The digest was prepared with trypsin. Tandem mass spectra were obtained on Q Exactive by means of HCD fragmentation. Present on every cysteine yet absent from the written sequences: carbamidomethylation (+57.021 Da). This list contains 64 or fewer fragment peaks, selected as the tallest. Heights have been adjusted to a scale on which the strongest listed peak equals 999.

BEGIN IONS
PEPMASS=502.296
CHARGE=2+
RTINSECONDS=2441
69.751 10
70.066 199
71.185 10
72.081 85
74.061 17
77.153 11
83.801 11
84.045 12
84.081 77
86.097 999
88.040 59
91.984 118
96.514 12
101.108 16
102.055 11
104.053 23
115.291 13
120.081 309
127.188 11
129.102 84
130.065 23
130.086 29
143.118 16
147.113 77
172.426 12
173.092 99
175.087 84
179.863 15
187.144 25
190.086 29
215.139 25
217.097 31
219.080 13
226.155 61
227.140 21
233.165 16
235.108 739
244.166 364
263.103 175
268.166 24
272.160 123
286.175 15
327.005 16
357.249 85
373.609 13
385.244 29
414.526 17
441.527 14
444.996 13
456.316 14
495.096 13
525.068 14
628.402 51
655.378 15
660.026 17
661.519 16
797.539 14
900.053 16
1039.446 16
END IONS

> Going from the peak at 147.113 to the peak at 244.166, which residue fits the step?
The gap equals 97.053 and corresponds to proline (P), which has a residue mass of 97.053.

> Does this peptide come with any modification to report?
No, nothing to report.

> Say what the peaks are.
{"y1": 147.113, "y2": 244.166, "y3": 357.249, "y4": 456.316, "y6": 628.402, "b2": 263.103, "y1-H2O": 129.102, "y1-NH3": 130.086, "y2-H2O": 226.155, "y2-NH3": 227.140, "a1": 88.040, "a2": 235.108, "int(TA)": 173.092, "int(IT-CO)": 187.144, "int(IT)": 215.139, "int(ITA-H2O)": 268.166, "int(TAV)": 272.160, "int(ITA)": 286.175, "int(ITAV)": 385.244, "P immonium": 70.066, "V immonium": 72.081, "T immonium": 74.061, "K-NH3 immonium": 84.081, "L/I immonium": 86.097, "K immonium": 101.108, "F immonium": 120.081}

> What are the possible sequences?
1) DFITAVLPK, 99%

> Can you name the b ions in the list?
b2.

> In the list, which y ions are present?
y1, y2, y3, y4 and y6.